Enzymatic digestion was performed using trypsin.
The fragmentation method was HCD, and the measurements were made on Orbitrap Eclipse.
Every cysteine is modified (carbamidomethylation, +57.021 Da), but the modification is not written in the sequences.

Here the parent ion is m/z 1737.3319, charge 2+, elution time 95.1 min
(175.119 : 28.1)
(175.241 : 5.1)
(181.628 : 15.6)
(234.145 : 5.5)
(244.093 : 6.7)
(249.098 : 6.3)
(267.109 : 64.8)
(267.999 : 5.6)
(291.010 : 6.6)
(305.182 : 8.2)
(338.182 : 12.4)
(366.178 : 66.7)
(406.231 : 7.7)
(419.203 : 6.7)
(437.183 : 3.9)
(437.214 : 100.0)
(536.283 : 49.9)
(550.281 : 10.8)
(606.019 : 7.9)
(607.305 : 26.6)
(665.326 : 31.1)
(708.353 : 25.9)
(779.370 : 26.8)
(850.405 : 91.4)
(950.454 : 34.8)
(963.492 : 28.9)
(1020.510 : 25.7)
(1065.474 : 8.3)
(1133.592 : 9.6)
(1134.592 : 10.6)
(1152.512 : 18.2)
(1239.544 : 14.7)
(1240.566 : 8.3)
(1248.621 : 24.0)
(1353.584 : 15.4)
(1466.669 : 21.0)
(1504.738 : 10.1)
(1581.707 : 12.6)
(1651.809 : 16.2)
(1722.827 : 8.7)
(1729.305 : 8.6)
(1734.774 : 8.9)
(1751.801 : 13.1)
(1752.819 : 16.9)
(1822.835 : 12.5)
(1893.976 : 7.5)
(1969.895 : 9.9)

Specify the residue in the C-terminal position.
Lysine, symbol K.

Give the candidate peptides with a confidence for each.
[Acetyl]-SHVAVENALGLDQQFAGLDLNSSDNQTGGSTASK, probability 0.99

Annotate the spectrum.
y2: 234.145
internal-EN: 244.093
b2-H2O: 249.098
b2: 267.109
y3: 305.182
a3: 338.182
b3: 366.178
y4: 406.231
b4-H2O: 419.203
b4: 437.214
b5: 536.283
y6: 550.281
y7: 607.305
b6: 665.326
y8: 708.353
b7: 779.370
b8: 850.405
y10: 950.454
b9: 963.492
b10: 1020.510
y11: 1065.474
b11: 1133.592
b11 iso1: 1134.592
y12: 1152.512
y13: 1239.544
b12: 1248.621
y14: 1353.584
y15: 1466.669
b14: 1504.738
y16: 1581.707
b15: 1651.809
b16: 1722.827
y18-NH3: 1734.774
y18: 1751.801
y18 iso1: 1752.819
y19: 1822.835
y20: 1969.895

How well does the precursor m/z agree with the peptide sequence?
The expected m/z is 1737.3244, making the error +4.3 ppm.

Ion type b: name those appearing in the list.
b2, b3, b4, b5, b6, b7, b8, b9, b10, b11, b12, b14, b15 and b16.

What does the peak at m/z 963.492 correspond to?
m/z 963.492 = b9; the first 9 residues (SHVAVENAL), charge 1+.